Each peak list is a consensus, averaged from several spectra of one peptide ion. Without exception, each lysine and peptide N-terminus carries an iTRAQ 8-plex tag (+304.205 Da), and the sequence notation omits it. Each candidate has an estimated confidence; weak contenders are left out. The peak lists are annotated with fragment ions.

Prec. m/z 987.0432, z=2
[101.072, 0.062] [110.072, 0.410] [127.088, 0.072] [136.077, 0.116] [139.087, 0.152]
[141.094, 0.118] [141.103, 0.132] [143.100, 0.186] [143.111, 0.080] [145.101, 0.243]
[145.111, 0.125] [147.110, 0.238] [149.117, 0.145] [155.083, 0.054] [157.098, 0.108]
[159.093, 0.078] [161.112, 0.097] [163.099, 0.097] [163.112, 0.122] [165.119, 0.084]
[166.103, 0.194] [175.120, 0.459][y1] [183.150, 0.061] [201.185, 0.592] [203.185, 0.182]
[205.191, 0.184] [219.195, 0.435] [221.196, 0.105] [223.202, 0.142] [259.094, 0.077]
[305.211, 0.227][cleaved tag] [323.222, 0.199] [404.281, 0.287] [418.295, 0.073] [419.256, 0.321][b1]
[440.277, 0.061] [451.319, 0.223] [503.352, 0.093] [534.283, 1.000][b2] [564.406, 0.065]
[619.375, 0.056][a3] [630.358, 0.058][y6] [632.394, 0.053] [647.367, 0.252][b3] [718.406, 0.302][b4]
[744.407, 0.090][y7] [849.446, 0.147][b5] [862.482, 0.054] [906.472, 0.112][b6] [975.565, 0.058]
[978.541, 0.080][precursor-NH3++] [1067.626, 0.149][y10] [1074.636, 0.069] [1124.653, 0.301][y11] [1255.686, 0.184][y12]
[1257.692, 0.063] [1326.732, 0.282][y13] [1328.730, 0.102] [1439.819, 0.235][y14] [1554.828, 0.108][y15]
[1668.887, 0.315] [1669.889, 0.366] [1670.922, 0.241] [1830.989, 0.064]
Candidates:
#1 NDIAMGPLINAAALER [confident, 99%]
Modified residues: only the fixed ones | Monoisotopic mass: 1972.0719 Da | Backbone bonds with an ion: 9 of 15 | Protein: Lactaldehyde dehydrogenase (aldA, P25553) | Residues: 321-336 | Taxon: Escherichia coli

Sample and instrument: The sample derives from Escherichia coli. The data were collected using HCD fragmentation.